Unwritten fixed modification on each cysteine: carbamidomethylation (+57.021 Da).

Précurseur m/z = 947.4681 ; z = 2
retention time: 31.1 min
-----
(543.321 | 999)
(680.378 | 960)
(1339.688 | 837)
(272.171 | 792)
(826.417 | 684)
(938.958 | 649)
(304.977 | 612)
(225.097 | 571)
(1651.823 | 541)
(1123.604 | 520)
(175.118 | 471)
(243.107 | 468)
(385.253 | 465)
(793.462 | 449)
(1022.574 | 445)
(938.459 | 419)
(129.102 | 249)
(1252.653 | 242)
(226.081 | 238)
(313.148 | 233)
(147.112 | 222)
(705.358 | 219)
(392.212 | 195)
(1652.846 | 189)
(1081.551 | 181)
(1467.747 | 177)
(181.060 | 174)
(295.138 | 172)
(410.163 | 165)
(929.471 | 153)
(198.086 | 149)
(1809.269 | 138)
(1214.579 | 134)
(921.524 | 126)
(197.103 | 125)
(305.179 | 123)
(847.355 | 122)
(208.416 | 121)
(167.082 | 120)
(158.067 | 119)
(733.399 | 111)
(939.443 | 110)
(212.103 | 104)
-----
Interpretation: QNPSQSETTQLHGTLPR (0.75) / QNPSQSETTQLHGTIPR (0.25)
Measured neutral mass: 1892.922 Da
Fragment annotation for the leading candidate: 543.321 = y5, 680.378 = y6, 1339.688 = y12, 272.171 = y2, 826.417 = y15++, 938.958 = p-NH3++, 225.097 = b2-H2O, 1651.823 = y15, 1123.604 = y10, 175.118 = y1, 243.107 = b2, 385.253 = y3, 793.462 = y7, 1022.574 = y9, 938.459 = p-H2O++, 1252.653 = y11, 226.081 = b2-NH3, 313.148 = internal-PSQ, 1467.747 = y13, 295.138 = internal-PSQ-H2O, 410.163 = b4-NH3, 921.524 = y8, 212.103 = internal-NP

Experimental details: Species of origin: Mus musculus. Conditions of this sample: material: male germ cells; fraction: fraction 1. The protease here was trypsin. The mass spectrometer used was Q Exactive HF, with HCD as the fragmentation method.